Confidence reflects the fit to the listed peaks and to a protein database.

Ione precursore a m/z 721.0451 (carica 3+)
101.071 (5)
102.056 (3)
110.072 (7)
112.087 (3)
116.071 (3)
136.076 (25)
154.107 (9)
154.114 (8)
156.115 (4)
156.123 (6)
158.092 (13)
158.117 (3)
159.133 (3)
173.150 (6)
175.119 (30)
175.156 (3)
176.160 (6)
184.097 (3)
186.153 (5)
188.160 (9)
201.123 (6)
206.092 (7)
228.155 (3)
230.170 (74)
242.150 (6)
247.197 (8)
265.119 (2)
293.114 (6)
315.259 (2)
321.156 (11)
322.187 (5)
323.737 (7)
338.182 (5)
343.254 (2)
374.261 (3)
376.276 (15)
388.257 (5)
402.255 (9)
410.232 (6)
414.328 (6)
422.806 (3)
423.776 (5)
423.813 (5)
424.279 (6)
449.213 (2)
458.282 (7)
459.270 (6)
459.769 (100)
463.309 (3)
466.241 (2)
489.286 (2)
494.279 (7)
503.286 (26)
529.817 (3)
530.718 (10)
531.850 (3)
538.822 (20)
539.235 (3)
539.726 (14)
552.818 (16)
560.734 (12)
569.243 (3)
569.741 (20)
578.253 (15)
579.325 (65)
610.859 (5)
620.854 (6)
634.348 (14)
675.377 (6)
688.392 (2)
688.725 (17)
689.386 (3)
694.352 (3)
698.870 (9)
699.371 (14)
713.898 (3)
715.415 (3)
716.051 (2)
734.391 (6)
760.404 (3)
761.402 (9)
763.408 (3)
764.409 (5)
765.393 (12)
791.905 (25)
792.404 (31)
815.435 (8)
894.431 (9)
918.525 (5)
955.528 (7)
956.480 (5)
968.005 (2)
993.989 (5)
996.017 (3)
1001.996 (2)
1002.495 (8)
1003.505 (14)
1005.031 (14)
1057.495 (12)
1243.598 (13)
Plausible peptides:
  [TMT6plex]-SK[TMT6plex]EDSVYEADLQYR | 99%
Elemental formula: C89[13C]8H151N21[15N]2O32 | Monoisotopic mass: 2160.1105 Da | Precursor error: +1.4 ppm | Matched intensity: 57% | Bond coverage: 11 of 13 | Species: Mus musculus | Precursor neutral mass: 2160.113 Da | Order taken from the database: S1-E3
What each peak is: 101.071 = imm. Q; 102.056 = imm. E; 112.087 = imm. R-NH3; 136.076 = imm. Y; 158.092 = y1-NH3; 175.119 = y1; 230.170 = intact tag; 242.150 = internal-LQ; 265.119 = internal-YE-CO; 293.114 = internal-YE; 321.156 = y2-NH3; 338.182 = y2; 402.255 = b3^2; 449.213 = y3-NH3; 459.769 = b4^2; 466.241 = y3; 494.279 = b5-H2O^2; 503.286 = b5^2; 552.818 = b6^2; 579.325 = y4; 634.348 = b7^2; 694.352 = y5; 698.870 = b8^2; 699.371 = b8^2 isotope; 734.391 = b9^2; 765.393 = y6; 791.905 = b10^2; 792.404 = b10^2 isotope; 894.431 = y7; 918.525 = b4; 1057.495 = y8; 1243.598 = y10

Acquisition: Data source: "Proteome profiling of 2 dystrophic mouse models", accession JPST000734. The sample derives from Mus musculus. Sample conditions: strain: C57BL/6 background; material: tibialis anterior muscle; health: mixed: healthy and Duchenne muscular dystrophy models; time: 80 weeks of age; multiplexed genotypes: wild type, mdx, mdx52 (3 mice each); fraction: IEF fraction 36. Digestion enzyme: trypsin. The mass spectrometer used was Q Exactive, with HCD as the fragmentation method.